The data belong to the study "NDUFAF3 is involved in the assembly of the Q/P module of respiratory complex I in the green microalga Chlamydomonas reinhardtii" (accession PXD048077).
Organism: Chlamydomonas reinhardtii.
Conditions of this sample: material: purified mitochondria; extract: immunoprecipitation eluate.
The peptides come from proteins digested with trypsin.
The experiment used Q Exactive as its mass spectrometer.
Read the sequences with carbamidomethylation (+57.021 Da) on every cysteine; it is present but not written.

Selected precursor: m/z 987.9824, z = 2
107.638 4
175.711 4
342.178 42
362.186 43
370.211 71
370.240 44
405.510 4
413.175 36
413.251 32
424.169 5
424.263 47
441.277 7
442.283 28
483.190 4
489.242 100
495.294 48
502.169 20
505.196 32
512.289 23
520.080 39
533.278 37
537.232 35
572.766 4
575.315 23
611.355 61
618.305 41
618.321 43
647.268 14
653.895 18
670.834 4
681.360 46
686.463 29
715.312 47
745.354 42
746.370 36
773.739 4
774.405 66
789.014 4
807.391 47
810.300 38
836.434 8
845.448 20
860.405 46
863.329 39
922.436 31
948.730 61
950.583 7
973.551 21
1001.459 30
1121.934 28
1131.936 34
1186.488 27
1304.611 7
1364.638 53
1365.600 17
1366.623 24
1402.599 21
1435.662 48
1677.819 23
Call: VGAAVAAAYAEQQQQQGER
P(correct): 90%
Molecular formula: C82H131N27O30
Calculated mass: 1973.9555 Da
Precursor mass error: -2.7 ppm
Backbone bonds with an ion: 7 of 18
Protein: Pseudouridine-5'-phosphate glycosidase (CHLRE_02g144000v5, A0A2K3E3X7)
Precursor neutral mass: 1973.950 Da
Order not fixed by the main ion series: V1-A7, Q16-R19
Marked peaks:
- y4, 489.242
- y6 +QQ, 745.354
- y8 +QQ, 1001.459
- y11 +YAE, 1364.638
- y12 +A, 1435.662
- b8, 611.355
- b9 +Y, 774.405
- b10 +A, 845.448